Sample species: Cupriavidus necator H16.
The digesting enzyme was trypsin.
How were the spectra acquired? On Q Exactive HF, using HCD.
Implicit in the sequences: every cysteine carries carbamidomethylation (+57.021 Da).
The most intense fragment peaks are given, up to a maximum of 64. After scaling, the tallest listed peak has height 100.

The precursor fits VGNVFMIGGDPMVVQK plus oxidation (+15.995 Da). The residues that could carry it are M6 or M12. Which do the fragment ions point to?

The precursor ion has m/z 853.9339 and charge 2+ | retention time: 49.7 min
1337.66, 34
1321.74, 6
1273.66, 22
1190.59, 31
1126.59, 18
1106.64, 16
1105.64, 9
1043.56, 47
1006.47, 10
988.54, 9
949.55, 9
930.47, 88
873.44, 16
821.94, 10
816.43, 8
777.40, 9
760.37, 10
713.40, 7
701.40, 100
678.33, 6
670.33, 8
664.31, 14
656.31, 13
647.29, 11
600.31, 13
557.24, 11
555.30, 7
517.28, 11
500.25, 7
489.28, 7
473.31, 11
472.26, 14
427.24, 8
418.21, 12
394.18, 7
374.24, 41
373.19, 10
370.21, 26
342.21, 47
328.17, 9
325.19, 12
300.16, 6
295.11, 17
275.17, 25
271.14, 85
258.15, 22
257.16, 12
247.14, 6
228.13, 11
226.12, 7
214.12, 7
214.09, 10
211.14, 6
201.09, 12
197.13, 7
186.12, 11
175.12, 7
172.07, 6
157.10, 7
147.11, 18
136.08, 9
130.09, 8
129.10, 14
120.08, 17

With the modification at M6, the peptide reads VGNVFM[Oxidation]IGGDPMVVQK. Checked against y6+ at 701.40, y9+ at 930.47 and y10+ at 1043.56: M6 fits, no fit for M12.

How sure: very strong
What each peak is: 147.11: y1+, 275.17: y2+, 374.24: y3+, 473.31: y4+, 701.40: y6+, 816.43: y7+, 873.44: y8+, 930.47: y9+, 1043.56: y10+, 1190.59: y11+, 1337.66: y12+, 157.10: b2+, 271.14: b3+, 370.21: b4+, 517.28: b5+, 664.31: b6+, 777.40: b7+, 1006.47: b10+, 130.09: y1-NH3+, 257.16: y2-H2O+, 258.15: y2-NH3+, 1126.59: y11-CH4SO+, 1273.66: y12-CH4SO+, 500.25: b5-NH3+, 600.31: b6-CH4SO+, 647.29: b6-NH3+, 713.40: b7-CH4SO+, 760.37: b7-NH3+, 129.10: a2+, 342.21: a4+, 489.28: a5+, 821.94: precursor-CH4SO++, 172.07: internal-GN, 186.12: internal-NV-CO, 214.12: internal-NV, 228.13: internal-VQ, 247.14: internal-VF, 295.11: internal-FM[Oxidation], 328.17: internal-PMV, 394.18: internal-VFM[Oxidation], 418.21: internal-GNVF, 427.24: internal-PMVV, 555.30: internal-PMVVQ, 120.08: imm(F)